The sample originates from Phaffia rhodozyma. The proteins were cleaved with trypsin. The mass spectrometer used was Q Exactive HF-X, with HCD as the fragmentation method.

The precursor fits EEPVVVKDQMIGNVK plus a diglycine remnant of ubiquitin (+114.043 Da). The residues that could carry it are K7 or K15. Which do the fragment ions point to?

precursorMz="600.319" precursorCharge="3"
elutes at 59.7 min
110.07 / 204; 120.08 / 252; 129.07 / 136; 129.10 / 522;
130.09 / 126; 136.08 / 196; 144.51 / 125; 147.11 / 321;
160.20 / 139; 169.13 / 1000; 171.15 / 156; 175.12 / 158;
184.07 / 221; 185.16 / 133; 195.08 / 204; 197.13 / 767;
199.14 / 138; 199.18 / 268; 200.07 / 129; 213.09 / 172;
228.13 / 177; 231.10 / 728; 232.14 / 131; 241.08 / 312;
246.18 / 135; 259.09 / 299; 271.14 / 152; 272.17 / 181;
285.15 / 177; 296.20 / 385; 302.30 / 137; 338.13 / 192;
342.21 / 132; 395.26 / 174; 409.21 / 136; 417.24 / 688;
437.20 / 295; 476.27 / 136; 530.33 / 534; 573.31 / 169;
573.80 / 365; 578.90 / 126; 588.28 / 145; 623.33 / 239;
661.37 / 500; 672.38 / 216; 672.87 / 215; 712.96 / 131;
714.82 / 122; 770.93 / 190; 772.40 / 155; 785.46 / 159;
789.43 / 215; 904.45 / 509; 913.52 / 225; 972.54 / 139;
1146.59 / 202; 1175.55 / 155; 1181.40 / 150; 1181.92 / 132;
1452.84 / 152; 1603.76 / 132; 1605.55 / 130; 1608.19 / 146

The peptide is EEPVVVK[+114.0429]DQMIGNVK, with the modification on K7. y4 at 417.24, y5 at 530.33 and y8 at 904.45 can be matched with the modification on K7, but not with it on K15.

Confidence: high
Fragment ions:
169.13 int PV-CO
197.13 int PV
231.10 a2
417.24 y4
530.33 y5
129.10 y1-H2O
904.45 y8
661.37 y6
296.20 int PVV
573.80 y9^2
147.11 y1
241.08 b2-H2O
259.09 b2
437.20 b4-H2O
623.33 y10^2
672.87 y11^2
789.43 y7
1146.59 y9
338.13 b3-H2O
770.93 y13^2
285.15 int IGN
395.26 int PVVV
171.15 int VV-CO
772.40 y7-NH3
271.14 int GNV
199.14 int VV
246.18 y2
342.21 y3-H2O
130.09 y1-NH3